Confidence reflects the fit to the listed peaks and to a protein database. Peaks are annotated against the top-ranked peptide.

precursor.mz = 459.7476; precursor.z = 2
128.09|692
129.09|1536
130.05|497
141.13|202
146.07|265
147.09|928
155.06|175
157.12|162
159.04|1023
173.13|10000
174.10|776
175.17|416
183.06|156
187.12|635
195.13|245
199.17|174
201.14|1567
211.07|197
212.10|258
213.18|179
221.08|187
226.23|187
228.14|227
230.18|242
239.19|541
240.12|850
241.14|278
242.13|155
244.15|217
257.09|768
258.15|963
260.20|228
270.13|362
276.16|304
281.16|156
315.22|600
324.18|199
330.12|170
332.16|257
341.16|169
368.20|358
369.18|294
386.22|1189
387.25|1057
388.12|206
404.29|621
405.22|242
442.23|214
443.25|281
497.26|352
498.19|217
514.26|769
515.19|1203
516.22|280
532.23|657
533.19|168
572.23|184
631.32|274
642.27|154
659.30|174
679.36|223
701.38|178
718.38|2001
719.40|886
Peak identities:
y1 +K	147.09
y2 +E	276.16
y3 +Q	404.29
y4 +Q	532.23
y5 +V	631.32
y6 +S	718.38
b2 +SI	201.14
b5 +SVQ	515.19
y1-H2O	129.09
y2-H2O	258.15
y3-H2O	386.22
y4-H2O	514.26
b3-H2O	270.13
b5-H2O	497.26
a2	173.13
a3	260.20
b5 iso1	516.22
y4 iso1	533.19
y6 iso1	719.40
Peptide matches:
#1 SISVQQEK | 90%
Modifications: none | Chemical formula: C38H67N11O15 | Monoisotopic mass: 917.4818 Da | Explained intensity: 62% | Bonds covered: 6 of 7 | Measured neutral mass: 917.481 Da

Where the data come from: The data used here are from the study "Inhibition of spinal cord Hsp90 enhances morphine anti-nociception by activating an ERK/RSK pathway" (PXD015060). The sample originates from Mus musculus. Recorded for this sample: material: spinal cord lysate; extract: SDS-PAGE gel slice, in-gel trypsin digest. Acquired on Orbitrap Fusion Lumos. Expect fragment mass errors of up to 0.5 m/z.